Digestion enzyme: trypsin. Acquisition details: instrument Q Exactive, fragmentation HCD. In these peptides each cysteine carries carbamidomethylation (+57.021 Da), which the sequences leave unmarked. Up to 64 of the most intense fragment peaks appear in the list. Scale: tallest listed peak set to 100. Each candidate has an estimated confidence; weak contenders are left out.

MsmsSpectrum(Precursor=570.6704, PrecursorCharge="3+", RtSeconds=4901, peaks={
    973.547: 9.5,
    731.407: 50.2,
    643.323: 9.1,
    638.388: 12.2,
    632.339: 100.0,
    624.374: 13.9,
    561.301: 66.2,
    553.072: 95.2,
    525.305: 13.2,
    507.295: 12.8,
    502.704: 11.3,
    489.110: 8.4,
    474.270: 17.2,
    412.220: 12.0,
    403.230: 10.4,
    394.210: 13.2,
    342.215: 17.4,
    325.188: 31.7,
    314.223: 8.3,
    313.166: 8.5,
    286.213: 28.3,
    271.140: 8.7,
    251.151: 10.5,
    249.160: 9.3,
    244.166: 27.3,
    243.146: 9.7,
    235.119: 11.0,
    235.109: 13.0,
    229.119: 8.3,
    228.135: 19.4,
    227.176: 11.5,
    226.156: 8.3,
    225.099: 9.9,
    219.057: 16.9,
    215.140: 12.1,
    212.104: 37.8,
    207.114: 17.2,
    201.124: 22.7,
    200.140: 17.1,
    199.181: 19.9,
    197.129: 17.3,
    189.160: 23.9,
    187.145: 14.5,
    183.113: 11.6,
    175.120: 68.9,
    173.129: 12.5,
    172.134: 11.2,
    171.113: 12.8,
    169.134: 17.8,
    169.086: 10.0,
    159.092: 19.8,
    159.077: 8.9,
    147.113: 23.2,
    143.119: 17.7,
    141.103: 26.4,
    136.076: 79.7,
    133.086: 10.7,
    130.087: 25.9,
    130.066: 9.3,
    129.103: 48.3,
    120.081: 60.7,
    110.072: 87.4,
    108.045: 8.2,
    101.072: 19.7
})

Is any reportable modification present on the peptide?
Yes, namely a diglycine remnant of ubiquitin on K8.

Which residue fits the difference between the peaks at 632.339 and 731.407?
gap=99.068; residue=valine (V); residue mass=99.068

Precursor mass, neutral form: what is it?
1708.989 Da, i.e. (m/z − 1.00728) × 3.

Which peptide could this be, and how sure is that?
VPNLSLIK(gg)VASALDR
ID confidence: firm

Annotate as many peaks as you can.
- 169.134: a2
- 175.120: y1
- 197.129: b2
- 325.188: int PNL
- 403.230: y3
- 412.220: int PNLS
- 474.270: y4
- 525.305: int PNLSL
- 561.301: y5
- 624.374: b6
- 632.339: y6
- 638.388: int PNLSLI
- 731.407: y7
- 973.547: y8

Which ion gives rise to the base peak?
At m/z 632.339: y6, corresponding to the last 6 residues (ASALDR), charge 1+.

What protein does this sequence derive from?
Protocadherin Fat 4 (FAT4, Q6V0I7), residues 414 to 428.